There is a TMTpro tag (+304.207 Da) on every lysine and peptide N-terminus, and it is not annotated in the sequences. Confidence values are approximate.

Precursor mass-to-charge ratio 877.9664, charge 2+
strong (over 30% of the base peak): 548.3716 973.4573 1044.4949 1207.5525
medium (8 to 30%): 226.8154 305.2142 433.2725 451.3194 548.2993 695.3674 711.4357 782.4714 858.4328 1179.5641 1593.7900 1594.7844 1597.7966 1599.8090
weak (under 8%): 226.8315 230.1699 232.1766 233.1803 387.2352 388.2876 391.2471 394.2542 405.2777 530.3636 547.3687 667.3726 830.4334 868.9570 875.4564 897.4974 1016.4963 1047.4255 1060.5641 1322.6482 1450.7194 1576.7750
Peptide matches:
- QDFYDAYPK | 99%
Chemical formula: C70[13C]14H121N13[15N]4O23
Calculated mass: 1753.9172 Da
Cleavages seen: 8 of 8
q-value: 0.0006
Protein: Alkylphosphonate ABC transporter (B9G79_14220, A0A1Z3NAY7)
Protein positions: 233-241
Taxon: Bdellovibrio bacteriovorus
Observed mass: 1753.918 Da
Peak labels:
548.3716: y2
973.4573: b5
1044.4949: b6
1207.5525: b7
548.2993: b2
782.4714: y4
711.4357: y3
695.3674: b3
1179.5641: a7
433.2725: b1
858.4328: b4
451.3194: y1
305.2142: tag ion
897.4974: y5
667.3726: a3
1322.6482: y8
1060.5641: y6
405.2777: a1
830.4334: a4
868.9570: precursor-H2O++
1016.4963: a6
530.3636: y2-H2O

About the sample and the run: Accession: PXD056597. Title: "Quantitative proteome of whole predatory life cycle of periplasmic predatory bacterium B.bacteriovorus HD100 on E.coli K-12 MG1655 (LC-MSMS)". The sample analysed here came from Bdellovibrio bacteriovorus HD100. Sample details: strain: HD100 and K-12 MG1655; material: cell pellet; genotype: wild type; medium: Ca/HEPES buffer. Proteins were subjected to digestion with trypsin. Measured on Orbitrap Fusion Lumos.